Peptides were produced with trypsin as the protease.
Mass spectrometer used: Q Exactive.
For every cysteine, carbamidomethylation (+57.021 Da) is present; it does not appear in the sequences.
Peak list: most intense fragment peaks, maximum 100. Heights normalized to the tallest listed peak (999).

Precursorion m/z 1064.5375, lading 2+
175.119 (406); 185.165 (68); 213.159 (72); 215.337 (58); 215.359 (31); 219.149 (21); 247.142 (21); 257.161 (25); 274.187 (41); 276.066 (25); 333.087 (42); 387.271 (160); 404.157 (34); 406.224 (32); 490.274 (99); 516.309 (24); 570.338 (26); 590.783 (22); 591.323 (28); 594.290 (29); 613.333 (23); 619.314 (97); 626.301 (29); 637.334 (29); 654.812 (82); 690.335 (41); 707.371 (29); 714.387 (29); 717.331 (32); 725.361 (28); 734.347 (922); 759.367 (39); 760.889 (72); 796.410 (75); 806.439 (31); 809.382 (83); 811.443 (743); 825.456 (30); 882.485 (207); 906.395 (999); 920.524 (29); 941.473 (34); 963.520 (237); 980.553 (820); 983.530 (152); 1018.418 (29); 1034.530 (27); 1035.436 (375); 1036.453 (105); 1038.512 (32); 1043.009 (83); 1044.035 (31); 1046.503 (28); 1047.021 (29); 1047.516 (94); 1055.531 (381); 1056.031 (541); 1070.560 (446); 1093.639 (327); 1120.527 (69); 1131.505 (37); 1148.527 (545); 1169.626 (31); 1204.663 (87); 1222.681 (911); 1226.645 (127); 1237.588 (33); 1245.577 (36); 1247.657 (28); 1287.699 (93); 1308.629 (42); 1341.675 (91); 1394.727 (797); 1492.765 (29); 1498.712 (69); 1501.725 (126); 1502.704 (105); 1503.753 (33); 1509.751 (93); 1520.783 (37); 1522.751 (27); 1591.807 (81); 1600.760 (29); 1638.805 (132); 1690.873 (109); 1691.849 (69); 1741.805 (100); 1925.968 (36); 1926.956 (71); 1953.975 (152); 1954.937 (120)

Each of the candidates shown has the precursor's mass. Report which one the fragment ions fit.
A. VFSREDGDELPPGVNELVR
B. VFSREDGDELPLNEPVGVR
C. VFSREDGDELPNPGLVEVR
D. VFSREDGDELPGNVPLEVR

Candidate A, VFSREDGDELPPGVNELVR.

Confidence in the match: very high, 99%
Peaks accounted for:
* 175.12 = y1+
* 274.19 = y2+
* 387.27 = y3+
* 516.31 = y4+
* 980.55 = y9+
* 1093.64 = y10+
* 1222.68 = y11+
* 1394.73 = y13+
* 1509.75 = y14+
* 1638.81 = y15+
* 941.47 = y17++
* 247.14 = b2+
* 490.27 = b4+
* 619.31 = b5+
* 734.35 = b6+
* 906.40 = b8+
* 1035.44 = b9+
* 1148.53 = b10+
* 1245.58 = b11+
* 1498.71 = b14+
* 1741.81 = b16+
* 1953.98 = b18+
* 257.16 = y2-NH3+
* 613.33 = y5-NH3+
* 963.52 = y9-NH3+
* 1204.66 = y11-H2O+
* 1018.42 = b9-NH3+
* 1131.51 = b10-NH3+
* 219.15 = a2+
* 591.32 = a5+
* 1120.53 = a10+
* 1925.97 = a18+
* 1055.53 = parent-H2O++
* 1056.03 = parent-NH3++
* 185.17 = LV-CO internal
* 213.16 = LV internal
* 594.29 = PPGVNE internal
* 1926.96 = a18+ 13C